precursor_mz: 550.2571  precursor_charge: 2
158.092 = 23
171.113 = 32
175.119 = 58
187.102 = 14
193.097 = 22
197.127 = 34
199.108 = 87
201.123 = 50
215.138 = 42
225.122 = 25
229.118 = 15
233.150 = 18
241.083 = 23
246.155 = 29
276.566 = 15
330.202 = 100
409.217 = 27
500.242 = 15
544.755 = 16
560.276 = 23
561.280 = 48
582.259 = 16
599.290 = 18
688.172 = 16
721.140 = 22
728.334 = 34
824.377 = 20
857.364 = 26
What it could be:
  ELEEW[Trp->Kynurenin]YAR (confidence 90%)
Modifications: oxidation to kynurenine on W5
Chemical formula: C49H70N12O17
Mass error: +1.3 ppm
Explained intensity: 34%
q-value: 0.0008
Order taken from the database: E1-L2
What each peak is:
158.092 = 23 [y1-NH3]
171.113 = 32 [unassigned]
175.119 = 58 [y1]
187.102 = 14 [unassigned]
193.097 = 22 [unassigned]
197.127 = 34 [unassigned]
199.108 = 87 [unassigned]
201.123 = 50 [unassigned]
215.138 = 42 [a2]
225.122 = 25 [b2-H2O]
229.118 = 15 [unassigned]
233.150 = 18 [unassigned]
241.083 = 23 [unassigned]
246.155 = 29 [y2]
276.566 = 15 [unassigned]
330.202 = 100 [unassigned]
409.217 = 27 [y3]
500.242 = 15 [unassigned]
544.755 = 16 [unassigned]
560.276 = 23 [unassigned]
561.280 = 48 [unassigned]
582.259 = 16 [y4-NH3]
599.290 = 18 [y4]
688.172 = 16 [unassigned]
721.140 = 22 [unassigned]
728.334 = 34 [y5]
824.377 = 20 [unassigned]
857.364 = 26 [y6]

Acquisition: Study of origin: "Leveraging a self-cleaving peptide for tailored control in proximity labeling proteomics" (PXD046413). Source species: Homo sapiens. Sample details: material: cells; extract: streptavidin pull-down of biotinylated proteins. Enzymatic digestion was performed using trypsin. Which instrument? Q Exactive HF. Peaks come from MaxQuant's processed lists, in which most multiply charged fragments are given as 1+.